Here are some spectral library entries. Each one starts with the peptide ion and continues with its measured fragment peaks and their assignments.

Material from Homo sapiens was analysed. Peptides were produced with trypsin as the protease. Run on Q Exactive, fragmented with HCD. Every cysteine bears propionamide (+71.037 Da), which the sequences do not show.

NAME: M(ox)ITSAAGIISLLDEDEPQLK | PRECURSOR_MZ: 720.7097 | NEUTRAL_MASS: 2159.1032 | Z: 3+
|m/z (Th)|Abundance [%]|assignment|
|:---|:---|:---|
|156.077|17||
|157.134|26||
|159.092|39||
|166.086|18||
|169.133|26||
|171.113|30||
|171.149|17||
|173.129|48||
|175.119|67||
|183.113|38||
|183.149|21||
|185.129|25||
|185.165|41||
|186.123|20||
|187.108|21||
|187.144|23||
|197.129|26|b2-CH4SO|
|199.181|59||
|200.139|20||
|201.123|69||
|211.144|20||
|212.103|16||
|213.159|24||
|215.139|50||
|226.118|55||
|227.100|17||
|227.175|43||
|228.134|19||
|229.118|22||
|233.131|31|a2|
|233.165|18||
|242.150|18|AGI internal|
|243.131|24||
|244.166|33||
|245.076|23||
|249.123|21||
|260.197|25|y2|
|261.126|26|b2|
|271.140|23||
|288.203|25||
|302.150|29||
|333.191|20||
|339.203|18|PQL internal|
|485.309|100|y4|
|591.273|19|b6|
|596.346|27|y5-H2O|
|614.360|22|y5|
|648.302|65|b7|
|687.354|27||
|712.348|20|y6-NH3|
|729.379|19|y6|
|743.372|17|b8-H2O|
|761.386|53|b8|
|783.322|19||
|831.475|20||
|858.423|24|y7|
|885.449|22||
|943.492|19|b10-H2O|
|957.481|37||
|973.440|80|y8|
|975.430|16||
|1055.553|16||
|1086.531|46|y9|
|1286.644|19|y11|
$$$$
Probability correct: 99%

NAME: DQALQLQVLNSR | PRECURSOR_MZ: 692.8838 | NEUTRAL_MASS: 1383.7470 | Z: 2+
|m/z (Th)|Abundance [%]|assignment|
|:---|:---|:---|
|101.071|23|Imm-Q|
|102.055|20||
|110.072|53||
|120.081|57||
|129.066|10||
|129.102|47||
|130.086|20||
|133.061|30||
|136.076|52||
|143.118|28||
|147.113|31||
|155.082|8||
|156.077|11||
|157.133|9|AL-CO internal|
|158.964|8||
|159.092|21||
|169.097|9||
|169.134|9||
|170.059|8||
|171.113|15||
|173.128|13||
|175.119|31|y1|
|183.149|9||
|185.128|9|AL internal|
|185.165|20|VL-CO internal|
|187.144|18||
|199.181|17||
|201.123|13||
|213.160|13|VL internal|
|215.138|9||
|216.098|10|a2|
|217.136|9||
|226.082|9|b2-H2O|
|227.066|14|b2-NH3|
|227.176|12||
|240.134|18||
|242.150|16|LQ internal|
|244.093|100|b2|
|244.165|20||
|251.102|9||
|262.153|8|y2|
|288.202|11||
|298.102|8|b3-NH3|
|304.164|8||
|311.171|8||
|313.186|8|QAL internal|
|315.129|88|b3|
|359.171|10|y3-NH3|
|376.191|15|y3|
|428.213|14|b4|
|452.253|9||
|489.280|21|y4|
|588.350|21|y5|
|636.331|8||
|678.300|8||
|716.407|39|y6|
|815.395|10||
|829.490|51|y7|
|928.479|10||
|940.536|11||
|950.499|8||
|957.547|60|y8|
|1070.632|31|y9|
|1141.673|21|y10|
$$$$
Probability correct: 99%